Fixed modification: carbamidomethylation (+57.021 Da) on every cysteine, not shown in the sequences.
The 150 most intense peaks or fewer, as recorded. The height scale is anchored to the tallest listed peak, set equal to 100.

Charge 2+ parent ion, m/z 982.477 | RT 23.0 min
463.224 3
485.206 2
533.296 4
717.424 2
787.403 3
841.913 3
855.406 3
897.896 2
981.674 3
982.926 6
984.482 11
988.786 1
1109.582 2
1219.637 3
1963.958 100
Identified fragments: y5 = 533.296; y7 = 717.424; y15-NH3++ = 841.913; b7 = 855.406; y11-H2O = 1219.637; p = 1963.958
Sequence: YTQYGNKNYDLAGTTVR (60%)
Neutral mass: 1962.939 Da

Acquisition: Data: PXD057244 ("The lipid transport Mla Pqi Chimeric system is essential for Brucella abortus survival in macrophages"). The analysed material came from Brucella abortus. Sample conditions: material: cell lysate; extract: Strep-tag affinity pull-down of MpcA (MagStrep XT beads). The protein sample was treated with trypsin for digestion. Instrument | timsTOF Pro.